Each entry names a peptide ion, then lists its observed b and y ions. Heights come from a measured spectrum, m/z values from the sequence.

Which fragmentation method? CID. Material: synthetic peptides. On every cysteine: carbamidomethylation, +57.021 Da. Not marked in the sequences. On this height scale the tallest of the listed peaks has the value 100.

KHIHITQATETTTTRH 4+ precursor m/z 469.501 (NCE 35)
138.41 1 y3^3+
156.08 6 y1
172.10 1 y4^3+
207.12 1 y3^2+
210.47 1 b5^3+
239.46 1 y6^3+
244.15 1 b6^3+
257.64 5 y4^2+
258.66 2 b4^2+
266.16 2 b2
282.48 1 y7^3+
286.84 1 b7^3+
308.16 6 y5^2+
310.52 1 b8^3+
312.18 2 y2
315.20 10 b5^2+
316.16 2 y8^3+
344.20 1 b9^3+
358.69 13 y6^2+
365.72 9 b6^2+
379.25 3 b3
382.52 2 y10^3+
387.21 1 b10^3+
413.23 14 y3
416.21 10 y11^3+
423.21 3 y7^2+
429.75 7 b7^2+
453.90 100 y12^3+
473.73 1 y8^2+
488.26 1 b13^3+
499.59 11 y13^3+
509.25 9 y9^2+
514.27 26 y4
515.79 12 b9^2+
516.30 13 b4
521.94 1 b14^3+
537.28 13 y14^3+
573.28 8 y10^2+
573.98 27 b15^3+
580.31 13 b10^2+
615.32 19 y5
623.80 27 y11^2+
629.39 3 b5
630.84 11 b11^2+
680.35 8 y12^2+
681.36 4 b12^2+
716.37 9 y6
730.44 1 b6
748.88 12 y13^2+
782.41 1 b14^2+
805.42 1 y14^2+
845.41 2 y7
858.49 1 b7
860.46 1 b15^2+
929.53 1 b8
946.46 1 y8
1017.50 1 y9
1030.58 1 b9
1159.62 1 b10
1246.60 1 y11
1260.67 1 b11

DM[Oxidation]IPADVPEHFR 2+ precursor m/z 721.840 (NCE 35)
263.07 23 b2
322.19 3 y2
376.15 15 b3
450.22 1 y7^2+
459.25 5 y3
473.21 1 b4
534.27 44 y9^2+
544.24 2 b5
561.25 1 b10^2+
588.29 2 y4
590.81 19 y10^2+
634.78 1 b11^2+
659.27 7 b6
664.33 10 y11^2+
685.34 56 y5
758.34 16 b7
784.41 23 y6
855.39 1 b8
899.44 7 y7
970.47 5 y8
984.43 1 b9
1067.53 100 y9
1121.49 2 b10
1180.61 3 y10
1268.56 3 b11

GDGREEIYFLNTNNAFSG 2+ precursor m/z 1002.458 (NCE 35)
310.14 1 y3
381.18 1 y4
386.18 2 b4
495.22 2 y5
515.22 9 b5
534.24 1 b9^2+
590.79 1 b10^2+
609.26 5 y6
644.26 22 b6
698.33 1 b12^2+
710.31 13 y7
755.35 2 b13^2+
757.35 75 b7
812.37 5 b14^2+
824.35 44 y8
847.89 44 b15^2+
887.92 2 y15^2+
916.43 10 y16^2+
920.41 82 b8
921.43 63 b16^2+
937.44 41 y9
964.94 31 b17^2+
1067.48 73 b9
1084.51 39 y10
1180.56 100 b10
1247.57 52 y11
1294.61 37 b11
1360.65 7 y12
1395.65 15 b12
1489.70 2 y13
1509.70 11 b13
1618.74 1 y14
1623.74 7 b14
1694.78 5 b15
1841.85 1 b16

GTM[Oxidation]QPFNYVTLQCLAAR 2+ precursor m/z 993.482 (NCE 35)
306.11 1 b3
317.19 6 y3
430.28 5 y4
434.17 9 b4
466.75 1 y8^2+
516.29 1 y9^2+
531.22 1 b5
590.31 35 y5
678.29 6 b6
718.37 68 y6
728.37 1 y12^2+
776.90 7 y13^2+
792.33 8 b7
831.45 41 y7
840.93 5 y14^2+
914.45 18 y15^2+
932.50 100 y8
955.40 13 b8
1031.57 55 y9
1054.47 17 b9
1155.51 7 b10
1194.63 39 y10
1268.60 15 b11
1308.67 22 y11
1396.66 10 b12
1455.74 6 y12
1552.79 75 y13
1556.69 3 b13
1669.77 5 b14
1680.85 5 y14
1740.81 5 b15
1811.85 4 b16

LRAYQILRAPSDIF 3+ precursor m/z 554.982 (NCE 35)
166.09 32 y1
171.12 1 b3^2+
270.19 1 b2
279.17 3 y2
316.68 2 b5^2+
341.23 1 b3
373.22 3 b6^2+
394.20 1 y3
403.21 1 y7^2+
429.76 6 b7^2+
459.76 1 y8^2+
481.23 1 y4
504.29 1 b4
507.81 15 b8^2+
516.30 1 y9^2+
543.33 5 b9^2+
578.28 4 y5
580.33 1 y10^2+
591.86 1 b10^2+
632.35 2 b5
635.37 3 b11^2+
649.32 5 y6
692.89 100 b12^2+
697.38 1 y12^2+
745.44 3 b6
805.42 3 y7
858.52 1 b7
918.50 2 y8
1014.62 1 b8
1031.59 1 y9
1159.65 1 y10

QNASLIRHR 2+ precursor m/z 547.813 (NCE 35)
175.12 14 y1
243.11 100 b2
291.19 4 y4^2+
312.18 10 y2
314.15 5 b3
391.24 12 y6^2+
392.23 19 b7^2+
401.18 26 b4
468.28 14 y3
483.78 30 y8^2+
514.26 22 b5
581.36 2 y4
627.35 3 b6
694.45 5 y5
781.48 12 y6
783.45 1 b7
852.52 21 y7
920.51 10 b8
966.56 6 y8

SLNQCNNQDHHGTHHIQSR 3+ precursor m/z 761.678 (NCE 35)
315.17 6 b3
389.21 2 y6^2+
390.21 7 y3
439.73 7 y7^2+
443.22 6 b4
468.24 16 y8^2+
503.29 18 y4
536.77 40 y9^2+
603.26 6 b5
605.30 100 y10^2+
606.25 5 b10^2+
640.35 31 y5
662.82 5 y11^2+
674.78 4 b11^2+
726.85 12 y12^2+
777.41 17 y6
831.34 4 b7
840.89 37 y14^2+
878.46 3 y7
890.87 14 b15^2+
935.48 17 y8
947.41 12 b16^2+
959.40 4 b8
984.93 16 y16^2+
1041.95 78 y17^2+
1054.96 3 b18^2+
1072.54 3 y9
1209.60 8 y10
1211.49 10 b10
1324.63 2 y11
1348.54 13 b11
1506.61 3 b13

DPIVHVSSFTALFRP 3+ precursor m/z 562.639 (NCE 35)
213.09 1 b2
266.67 1 y4^2+
272.17 2 y2
302.18 1 y5^2+
326.17 1 b3
331.19 1 b6^2+
352.71 3 y6^2+
374.70 1 b7^2+
418.22 1 b8^2+
419.24 26 y3
425.24 1 b4
426.24 1 y7^2+
469.76 1 y8^2+
491.75 4 b9^2+
513.27 1 y9^2+
532.32 19 y4
542.28 13 b10^2+
562.81 1 y10^2+
577.80 16 b11^2+
603.36 10 y5
631.34 1 y11^2+
634.34 14 b12^2+
661.37 1 b6
680.87 1 y12^2+
704.41 4 y6
707.87 2 b13^2+
737.41 1 y13^2+
748.40 1 b7
785.92 100 b14^2+
785.94 100 y14^2+
835.43 1 b8
851.48 1 y7
938.51 1 y8
982.50 2 b9
1025.54 1 y9
1083.55 1 b10
1124.61 1 y10
1154.58 2 b11
1267.67 1 b12

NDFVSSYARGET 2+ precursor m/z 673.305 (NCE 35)
230.08 5 b2
249.11 1 y2
306.13 2 y3
348.67 1 y6^2+
377.15 53 b3
392.19 1 y7^2+
435.70 1 y8^2+
462.23 12 y4
476.21 37 b4
485.24 1 y9^2+
520.74 4 b9^2+
533.27 19 y5
558.77 4 y10^2+
563.25 8 b5
613.78 100 b11^2+
616.28 1 y11^2+
650.28 4 b6
696.33 13 y6
783.36 18 y7
813.34 6 b7
870.40 86 y8
884.38 7 b8
969.46 28 y9
1040.48 21 b9
1097.50 3 b10
1116.53 10 y10
1226.54 5 b11
1231.56 1 y11

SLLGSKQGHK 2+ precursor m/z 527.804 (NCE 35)
201.12 20 b2
284.17 4 y2
299.18 1 y5^2+
314.21 7 b3
341.19 7 y3
342.69 1 y6^2+
371.20 13 y7^2+
371.23 13 b4
386.22 1 b8^2+
427.75 100 y8^2+
454.75 19 b9^2+
458.26 5 b5
469.25 9 y4
484.29 11 y9^2+
586.36 4 b6
597.35 8 y5
684.38 14 y6
714.41 6 b7
741.40 64 y7
771.44 4 b8
854.48 32 y8
908.49 31 b9

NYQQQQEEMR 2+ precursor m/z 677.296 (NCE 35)
278.11 18 b2
306.16 26 y2
406.17 34 b3
410.68 2 y6^2+
435.20 37 y3
474.71 3 y7^2+
534.23 24 b4
538.74 92 y8^2+
564.24 59 y4
620.27 49 y9^2+
662.29 22 b5
692.30 52 y5
790.35 19 b6
820.36 56 y6
919.39 14 b7
948.42 100 y7
1048.43 13 b8
1076.48 65 y8
1179.47 18 b9

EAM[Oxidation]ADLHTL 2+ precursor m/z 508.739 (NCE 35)
201.09 3 b2
233.15 11 y2
242.15 1 y4^2+
299.66 1 y5^2+
335.18 1 y6^2+
348.12 8 b3
370.21 66 y3
392.67 1 b7^2+
408.70 55 y7^2+
419.16 2 b4
443.19 33 b8^2+
483.29 63 y4
534.19 6 b5
598.32 100 y5
647.27 3 b6
669.36 80 y6
784.33 4 b7
816.39 13 y7
885.38 3 b8
887.43 2 y8